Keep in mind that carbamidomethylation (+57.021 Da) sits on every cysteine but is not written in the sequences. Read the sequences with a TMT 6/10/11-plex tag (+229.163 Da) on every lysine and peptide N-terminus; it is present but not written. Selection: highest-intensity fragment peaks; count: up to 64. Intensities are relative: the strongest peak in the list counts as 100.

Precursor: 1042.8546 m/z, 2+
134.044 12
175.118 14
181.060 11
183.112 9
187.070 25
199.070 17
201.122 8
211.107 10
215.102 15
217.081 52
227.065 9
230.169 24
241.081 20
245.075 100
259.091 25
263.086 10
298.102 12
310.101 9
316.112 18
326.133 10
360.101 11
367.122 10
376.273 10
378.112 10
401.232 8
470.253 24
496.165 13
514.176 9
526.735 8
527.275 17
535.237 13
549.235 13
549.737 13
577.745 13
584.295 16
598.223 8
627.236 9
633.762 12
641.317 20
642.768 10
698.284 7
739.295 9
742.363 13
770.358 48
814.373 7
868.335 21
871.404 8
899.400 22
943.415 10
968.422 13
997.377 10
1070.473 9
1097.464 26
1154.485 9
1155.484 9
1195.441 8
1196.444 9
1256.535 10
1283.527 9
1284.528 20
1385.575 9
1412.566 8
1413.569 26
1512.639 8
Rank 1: GGGS(+79.97)GGGEES(+79.97)EGEEVDED, probability 99%
Molecular formula: C71[13C]4H116N19[15N]O45P2
Calculated monoisotopic mass: 2083.6983 Da
Precursor error: -1.8 ppm
Bond coverage: 7 of 17
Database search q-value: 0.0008
From protein: Transcriptional regulator protein Pur-beta (PURB, Q96QR8)
Position in protein: 295-312
Labelled peaks: y1 (134.044) | whole tag (230.169) | y2-H2O (245.075) | y2 (263.086) | internal-GEE-H2O (298.102) | internal-GEE (316.112) | y3-H2O (360.101) | y3 (378.112) | b3 (401.232) | b4-H3PO4 (470.253) | b5-H3PO4 (527.275) | b6-H3PO4 (584.295) | b7-H3PO4 (641.317) | b7 (739.295) | b8-H3PO4 (770.358) | b8 (868.335) | b9-H3PO4 (899.400) | b9 (997.377) | b11-H3PO4 (1195.441) | b11-H3PO4 M+1 (1196.444)

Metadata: The biological source of the sample is Homo sapiens. Recorded for this sample: material: cells; medium: IMDM with GlutaMAX and 10% fetal bovine serum; extract: pSer/pThr phosphopeptides (Ti4+-IMAC). Protein cleavage by trypsin. Note that the data were acquired on Q Exactive Plus with HCD fragmentation.